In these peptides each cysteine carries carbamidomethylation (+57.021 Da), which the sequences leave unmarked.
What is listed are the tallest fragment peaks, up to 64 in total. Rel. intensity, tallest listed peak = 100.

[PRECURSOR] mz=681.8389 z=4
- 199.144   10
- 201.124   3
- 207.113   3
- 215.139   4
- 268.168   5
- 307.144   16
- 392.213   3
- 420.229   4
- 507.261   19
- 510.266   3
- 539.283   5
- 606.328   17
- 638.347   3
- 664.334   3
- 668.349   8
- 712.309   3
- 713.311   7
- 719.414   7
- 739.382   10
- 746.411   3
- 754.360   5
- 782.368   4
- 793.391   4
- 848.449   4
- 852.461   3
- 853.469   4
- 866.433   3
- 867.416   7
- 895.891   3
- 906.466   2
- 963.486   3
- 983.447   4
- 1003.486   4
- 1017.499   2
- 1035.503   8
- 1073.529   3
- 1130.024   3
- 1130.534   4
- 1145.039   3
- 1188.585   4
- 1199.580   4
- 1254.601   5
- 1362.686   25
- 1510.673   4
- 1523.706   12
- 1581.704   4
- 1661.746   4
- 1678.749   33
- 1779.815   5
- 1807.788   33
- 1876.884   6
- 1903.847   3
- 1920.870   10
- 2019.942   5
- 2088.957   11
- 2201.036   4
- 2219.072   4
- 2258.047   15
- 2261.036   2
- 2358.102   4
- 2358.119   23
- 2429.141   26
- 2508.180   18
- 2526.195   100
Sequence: VVPAVNQIENHPSLPQDEIVSLCK with a calcium ion in place of two protons (+37.947 Da); the site is not settled, fairly high, 90%
Protein: NADP-dependent oxidoreductase domain-containing protein (BJF96_g9469, A0A2J8DSQ4); Protein positions: 180-203
Annotation:
199.144 b2+
201.124 int SL
268.168 int VPA
307.144 y2+
420.229 y3+
507.261 y4+
510.266 int PAVNQ
606.328 y5+
719.414 y6+
848.449 y7+
963.486 y8+
1073.529 y9-H2O+
1130.024 y19++
1130.534 y19++ iso1
1188.585 y10+
1254.601 y22-H2O++
1876.884 b17+
1903.847 y16+
2201.036 b20-NH3+
2358.102 y20+
2429.141 y21+
2508.180 y22-H2O+
2526.195 y22+

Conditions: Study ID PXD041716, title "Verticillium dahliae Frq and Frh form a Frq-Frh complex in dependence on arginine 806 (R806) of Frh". This one is from Verticillium dahliae JR2. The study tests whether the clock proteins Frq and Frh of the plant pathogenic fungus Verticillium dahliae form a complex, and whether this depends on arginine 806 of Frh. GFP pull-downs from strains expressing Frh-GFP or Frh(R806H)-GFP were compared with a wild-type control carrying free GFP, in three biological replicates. Recorded for this sample: strain: JR2; material: mycelium; medium: simulated xylem medium; time: 2 days; extract: GFP pull-down eluate. The digesting enzyme was trypsin. The mass spectrometer was Q Exactive HF. The peak lists were processed by MaxQuant, which moves fragments of known charge to their 1+ m/z.